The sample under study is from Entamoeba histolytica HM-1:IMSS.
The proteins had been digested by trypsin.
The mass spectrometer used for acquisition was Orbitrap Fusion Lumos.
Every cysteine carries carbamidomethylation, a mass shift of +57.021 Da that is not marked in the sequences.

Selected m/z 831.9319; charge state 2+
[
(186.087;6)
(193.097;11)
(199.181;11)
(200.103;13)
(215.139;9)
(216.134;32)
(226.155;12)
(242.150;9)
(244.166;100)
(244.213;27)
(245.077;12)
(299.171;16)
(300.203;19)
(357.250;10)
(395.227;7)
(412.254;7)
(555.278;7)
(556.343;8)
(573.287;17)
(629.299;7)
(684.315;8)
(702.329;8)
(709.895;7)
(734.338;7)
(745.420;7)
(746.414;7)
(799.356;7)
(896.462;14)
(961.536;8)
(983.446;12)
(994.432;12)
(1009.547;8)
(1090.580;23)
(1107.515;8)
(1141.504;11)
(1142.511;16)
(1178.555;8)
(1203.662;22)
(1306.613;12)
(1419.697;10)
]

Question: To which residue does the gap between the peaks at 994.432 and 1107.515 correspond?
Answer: Delta = 113.083; match: leucine or isoleucine (L/I) (residue mass 113.084).

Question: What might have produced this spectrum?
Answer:
* DESKIEEYLAQIPK - secure, 99%

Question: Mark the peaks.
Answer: 244.17 = y2, 216.13 = int. SK, 1090.58 = y9, 1203.66 = y10, 573.29 = b5, 994.43 = b8, 245.08 = b2, 226.16 = y2-H2O, 1306.61 = b11, 357.25 = y3, 1419.70 = b12, 242.15 = int. QI, 1107.52 = b9, 961.54 = y8, 1178.56 = b10, 556.34 = y5, 684.32 = b6-H2O, 702.33 = b6, 555.28 = b5-H2O, 709.90 = y12 2+
Probably co-isolated: QAVIIGYFSDASVSAGQNSDATYK, charge 3, m/z 831.40; its peaks: 200.10 = b2, 299.17 = b3, 412.25 = b4, 745.42 = b7, 983.45 = y9, 1141.50 = y11